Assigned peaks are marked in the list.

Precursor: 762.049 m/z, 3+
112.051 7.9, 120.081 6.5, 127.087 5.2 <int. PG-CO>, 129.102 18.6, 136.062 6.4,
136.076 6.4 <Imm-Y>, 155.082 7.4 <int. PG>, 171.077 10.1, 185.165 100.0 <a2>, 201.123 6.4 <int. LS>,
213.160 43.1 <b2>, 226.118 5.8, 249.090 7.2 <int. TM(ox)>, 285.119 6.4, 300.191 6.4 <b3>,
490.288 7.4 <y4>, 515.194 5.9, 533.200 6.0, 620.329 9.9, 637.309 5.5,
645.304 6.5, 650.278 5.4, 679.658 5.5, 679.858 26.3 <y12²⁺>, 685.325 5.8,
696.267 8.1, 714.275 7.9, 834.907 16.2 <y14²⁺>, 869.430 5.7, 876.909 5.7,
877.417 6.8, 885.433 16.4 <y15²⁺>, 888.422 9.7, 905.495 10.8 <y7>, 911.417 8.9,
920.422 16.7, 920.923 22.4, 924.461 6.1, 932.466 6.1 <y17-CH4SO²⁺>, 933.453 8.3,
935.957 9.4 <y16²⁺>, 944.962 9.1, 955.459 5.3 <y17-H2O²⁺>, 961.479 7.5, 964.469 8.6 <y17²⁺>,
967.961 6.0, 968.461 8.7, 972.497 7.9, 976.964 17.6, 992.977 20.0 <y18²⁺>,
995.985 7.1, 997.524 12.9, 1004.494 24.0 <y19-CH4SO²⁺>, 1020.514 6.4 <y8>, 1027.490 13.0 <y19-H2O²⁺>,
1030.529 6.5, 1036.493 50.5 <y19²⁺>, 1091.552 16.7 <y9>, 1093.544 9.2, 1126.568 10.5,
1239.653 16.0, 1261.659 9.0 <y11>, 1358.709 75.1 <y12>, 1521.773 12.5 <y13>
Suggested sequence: VLSGGTTM(ox)YPGIADRMQKEIT, probability 0.99
Elemental formula: C97H162N26O33S2; Calculated monoisotopic mass: 2283.1239 Da; Neutral mass: 2283.125 Da; Order not fixed by the main ion series: V1-L2, G11-I12, R15-Q17, K18-T21

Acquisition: The sample was sourced from Homo sapiens. The sample: extract: HLA-I bound peptides (immunoprecipitation). There was no protease digestion in this experiment. Instrument and fragmentation method: Orbitrap Fusion Lumos, HCD.